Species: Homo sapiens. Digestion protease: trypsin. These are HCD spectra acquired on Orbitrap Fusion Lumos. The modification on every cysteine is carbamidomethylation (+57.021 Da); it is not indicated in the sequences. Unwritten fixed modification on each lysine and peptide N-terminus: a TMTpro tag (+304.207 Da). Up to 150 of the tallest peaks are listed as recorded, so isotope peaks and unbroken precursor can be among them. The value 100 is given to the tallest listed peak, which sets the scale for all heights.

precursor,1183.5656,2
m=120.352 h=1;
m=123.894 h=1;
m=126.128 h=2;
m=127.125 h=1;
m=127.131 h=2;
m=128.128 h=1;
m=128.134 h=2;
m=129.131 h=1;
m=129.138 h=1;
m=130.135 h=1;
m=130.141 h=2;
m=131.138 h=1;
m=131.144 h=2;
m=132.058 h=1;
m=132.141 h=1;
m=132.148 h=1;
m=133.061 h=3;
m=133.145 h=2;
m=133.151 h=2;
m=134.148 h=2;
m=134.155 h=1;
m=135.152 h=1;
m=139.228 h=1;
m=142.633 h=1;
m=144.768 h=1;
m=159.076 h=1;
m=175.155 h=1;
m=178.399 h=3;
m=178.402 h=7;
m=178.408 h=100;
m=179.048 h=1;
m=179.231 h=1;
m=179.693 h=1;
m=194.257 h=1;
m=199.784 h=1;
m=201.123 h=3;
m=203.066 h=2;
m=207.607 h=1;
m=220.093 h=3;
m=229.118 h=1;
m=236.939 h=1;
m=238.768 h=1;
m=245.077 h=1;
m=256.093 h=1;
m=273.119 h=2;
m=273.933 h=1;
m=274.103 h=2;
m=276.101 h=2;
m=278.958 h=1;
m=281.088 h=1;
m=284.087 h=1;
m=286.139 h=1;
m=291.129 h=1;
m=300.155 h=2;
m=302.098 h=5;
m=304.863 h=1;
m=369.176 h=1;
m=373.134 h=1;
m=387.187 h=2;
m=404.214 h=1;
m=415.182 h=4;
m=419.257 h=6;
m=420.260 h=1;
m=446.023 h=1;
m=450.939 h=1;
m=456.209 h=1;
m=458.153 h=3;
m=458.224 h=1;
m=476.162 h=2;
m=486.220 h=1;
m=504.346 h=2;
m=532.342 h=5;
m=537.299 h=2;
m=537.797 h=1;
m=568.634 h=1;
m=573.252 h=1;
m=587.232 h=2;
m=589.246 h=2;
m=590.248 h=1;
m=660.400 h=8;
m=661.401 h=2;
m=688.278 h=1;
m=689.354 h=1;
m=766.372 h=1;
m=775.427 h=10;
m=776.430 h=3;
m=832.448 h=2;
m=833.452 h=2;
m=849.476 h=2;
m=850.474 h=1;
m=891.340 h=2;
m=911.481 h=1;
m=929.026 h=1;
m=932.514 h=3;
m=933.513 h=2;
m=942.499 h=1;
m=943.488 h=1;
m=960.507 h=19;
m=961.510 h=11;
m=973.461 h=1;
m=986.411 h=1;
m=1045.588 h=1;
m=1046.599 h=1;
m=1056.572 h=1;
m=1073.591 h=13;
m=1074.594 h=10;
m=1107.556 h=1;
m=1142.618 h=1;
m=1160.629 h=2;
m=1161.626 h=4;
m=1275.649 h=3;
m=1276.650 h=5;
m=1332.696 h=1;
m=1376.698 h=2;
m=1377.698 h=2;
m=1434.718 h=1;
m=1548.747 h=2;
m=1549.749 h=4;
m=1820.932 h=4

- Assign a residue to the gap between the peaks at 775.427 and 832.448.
  Peak-to-peak difference 57.021; matches glycine (G), residue mass 57.021.

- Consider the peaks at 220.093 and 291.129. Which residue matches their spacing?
  The gap is 71.036, which matches alanine (A), residue mass 71.037.

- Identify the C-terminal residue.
  Asparagine, written N.

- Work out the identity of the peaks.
  y2 +SN (220.093), y3 +A (291.129), y4 +I (404.214), b1 +N (419.257), b2 +L (532.342), b3 +Q (660.400), b4 +D (775.427), b5 +G (832.448), b6 +Q (960.507), b7 +I (1073.591), b8 +S (1160.629), b9 +D (1275.649), b10 +T (1376.698), b12 +GD (1548.747), y2-NH3 (203.066), y3-H2O (273.119), y3-NH3 (274.103), y4-NH3 (387.187), y7-NH3 (688.278), b6-H2O (942.499), b6-NH3 (943.488), b7-NH3 (1056.572), b8-H2O (1142.618), a2 (504.346), a6 (932.514), internal-GED-H2O (284.087), internal-GDL (286.139), internal-LGE (300.155), internal-GED (302.098), internal-DLGE (415.182), reporter (126.128), reporter (127.125), reporter (127.131), reporter (128.128), reporter (128.134), reporter (129.131), reporter (129.138), reporter (130.135), reporter (130.141), reporter (131.138), reporter (131.144), reporter (132.141), reporter (132.148), reporter (133.145), reporter (133.151), reporter (134.148), reporter (134.155), reporter (135.152), b1 M+1 (420.260), b3 M+1 (661.401), b4 M+1 (776.430), b5 M+1 (833.452), a6 M+1 (933.513), b6 M+1 (961.510), b7 M+1 (1074.594), b9 M+1 (1276.650), b10 M+1 (1377.698), b12 M+1 (1549.749)

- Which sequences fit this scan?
  #1 NLQDGQISDTGDLGEDIASN	secure, 99%